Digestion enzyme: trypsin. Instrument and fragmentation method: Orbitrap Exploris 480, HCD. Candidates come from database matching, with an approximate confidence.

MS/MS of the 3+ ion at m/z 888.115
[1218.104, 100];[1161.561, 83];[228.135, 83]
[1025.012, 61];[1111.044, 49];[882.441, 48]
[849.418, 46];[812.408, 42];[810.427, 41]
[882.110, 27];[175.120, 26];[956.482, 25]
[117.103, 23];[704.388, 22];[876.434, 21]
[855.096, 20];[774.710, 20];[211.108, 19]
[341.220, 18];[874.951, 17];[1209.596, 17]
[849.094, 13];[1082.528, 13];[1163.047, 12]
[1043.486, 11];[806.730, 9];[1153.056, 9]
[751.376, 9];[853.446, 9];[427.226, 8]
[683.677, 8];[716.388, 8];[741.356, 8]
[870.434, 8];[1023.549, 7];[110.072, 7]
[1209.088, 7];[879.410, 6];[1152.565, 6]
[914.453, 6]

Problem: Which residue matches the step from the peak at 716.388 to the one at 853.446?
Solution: Spacing 137.058 -> histidine (H), residue mass 137.059.

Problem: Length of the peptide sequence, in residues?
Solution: 22 residues in total.

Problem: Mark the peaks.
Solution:
- 1218.104: y20^2
- 1161.561: y19^2
- 228.135: b2
- 1025.012: y16^2
- 1111.044: y18^2
- 882.441: prec-17^3
- 812.408: y20^3
- 810.427: y13^2
- 882.110: prec-18^3
- 175.120: y1
- 956.482: y15^2
- 704.388: y11^2
- 855.096: y21^3
- 774.710: y19^3
- 211.108: b2-17
- 341.220: b3
- 874.951: y14^2
- 1209.596: y20-17^2
- 1082.528: y17^2
- 1043.486: b9
- 1153.056: y19-17^2
- 751.376: b7
- 853.446: y6
- 427.226: y6^2
- 716.388: y5
- 1023.549: y8
- 110.072: imm(H)
- 1209.088: y20-18^2
- 1152.565: y19-18^2

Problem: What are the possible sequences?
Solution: VQLTGDHYEPDREVGLHYQIHR
Match probability: 99%